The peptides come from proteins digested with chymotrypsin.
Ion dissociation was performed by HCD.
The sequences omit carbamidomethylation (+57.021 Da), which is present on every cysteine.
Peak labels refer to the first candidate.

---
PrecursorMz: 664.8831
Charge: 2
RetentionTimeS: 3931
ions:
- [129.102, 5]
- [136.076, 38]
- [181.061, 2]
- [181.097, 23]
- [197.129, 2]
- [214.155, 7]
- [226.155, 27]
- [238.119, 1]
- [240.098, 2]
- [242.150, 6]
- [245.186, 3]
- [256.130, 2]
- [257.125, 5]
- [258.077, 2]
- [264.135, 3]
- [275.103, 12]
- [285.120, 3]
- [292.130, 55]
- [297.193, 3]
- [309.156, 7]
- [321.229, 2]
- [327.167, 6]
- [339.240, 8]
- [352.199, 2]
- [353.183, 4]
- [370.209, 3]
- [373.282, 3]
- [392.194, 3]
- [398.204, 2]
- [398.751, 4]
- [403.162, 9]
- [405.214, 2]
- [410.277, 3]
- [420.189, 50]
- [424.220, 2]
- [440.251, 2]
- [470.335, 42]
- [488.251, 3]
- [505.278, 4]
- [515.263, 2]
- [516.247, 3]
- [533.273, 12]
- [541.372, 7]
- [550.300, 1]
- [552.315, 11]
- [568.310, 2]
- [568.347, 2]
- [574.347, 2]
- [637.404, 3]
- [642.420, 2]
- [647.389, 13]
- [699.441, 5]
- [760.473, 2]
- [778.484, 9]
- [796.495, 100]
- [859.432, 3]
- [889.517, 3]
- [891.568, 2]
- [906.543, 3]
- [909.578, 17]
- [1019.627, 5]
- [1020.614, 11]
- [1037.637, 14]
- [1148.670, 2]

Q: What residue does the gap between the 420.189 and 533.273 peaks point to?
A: Difference 113.084, in line with leucine or isoleucine (L/I) (residue mass 113.084).

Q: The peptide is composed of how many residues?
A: It has 12 residues.

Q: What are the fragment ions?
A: [(245.186, "y(2)"), (373.282, "y(3)"), (470.335, "y(4)"), (541.372, "y(5)"), (642.420, "y(6)"), (699.441, "y(7)"), (796.495, "y(8)"), (398.751, "y(8)(2+)"), (909.578, "y(9)"), (1037.637, "y(10)"), (292.130, "b(2)"), (420.189, "b(3)"), (533.273, "b(4)"), (859.432, "b(8)"), (778.484, "y(8)-18"), (891.568, "y(9)-18"), (1019.627, "y(10)-18"), (1020.614, "y(10)-17"), (1148.670, "y(11)-17"), (574.347, "y(11)-18(2+)"), (275.103, "b(2)-17"), (403.162, "b(3)-17"), (515.263, "b(4)-18"), (516.247, "b(4)-17"), (264.135, "a(2)"), (392.194, "a(3)"), (505.278, "a(4)"), (214.155, "internal-QL-28"), (226.155, "internal-PK"), (238.119, "internal-PGT-18"), (242.150, "internal-QL"), (256.130, "internal-PGT"), (257.125, "internal-QQ"), (297.193, "internal-APK"), (327.167, "internal-PGTA"), (339.240, "internal-PKL"), (370.209, "internal-QQL"), (410.277, "internal-APKL"), (424.220, "internal-PGTAP"), (552.315, "internal-PGTAPK"), (136.076, "imm(Y)")]

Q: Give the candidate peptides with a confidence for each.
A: YQQLPGTAPKLL (confidence 99%)

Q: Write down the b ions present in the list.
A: b2, b3, b4 and b8.

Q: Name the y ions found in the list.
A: y2, y3, y4, y5, y6, y7, y8, y9 and y10.